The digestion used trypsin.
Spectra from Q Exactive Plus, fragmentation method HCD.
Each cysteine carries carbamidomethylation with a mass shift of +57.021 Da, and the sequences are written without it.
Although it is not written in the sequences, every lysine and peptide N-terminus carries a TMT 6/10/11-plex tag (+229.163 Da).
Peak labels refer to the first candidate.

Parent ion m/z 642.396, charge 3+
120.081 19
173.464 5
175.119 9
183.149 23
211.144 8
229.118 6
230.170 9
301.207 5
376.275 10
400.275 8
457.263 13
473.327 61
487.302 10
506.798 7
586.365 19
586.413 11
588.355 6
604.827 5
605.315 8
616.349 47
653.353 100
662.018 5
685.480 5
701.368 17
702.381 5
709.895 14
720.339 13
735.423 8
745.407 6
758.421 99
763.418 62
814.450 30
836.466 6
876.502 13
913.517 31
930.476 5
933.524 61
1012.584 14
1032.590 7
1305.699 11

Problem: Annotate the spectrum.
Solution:
  230.17 cleaved tag
  301.21 b(1)
  376.28 y(1)
  473.33 y(2)
  586.41 y(3)
  685.48 y(4)
  701.37 b(5)
  814.45 b(6)
  913.52 b(7)
  1012.58 b(8)

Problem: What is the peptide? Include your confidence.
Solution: AIDGDLVVVEVLPK - very high, 99%

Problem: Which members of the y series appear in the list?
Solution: y1, y2, y3 and y4.

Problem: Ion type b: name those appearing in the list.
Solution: b1, b5, b6, b7 and b8.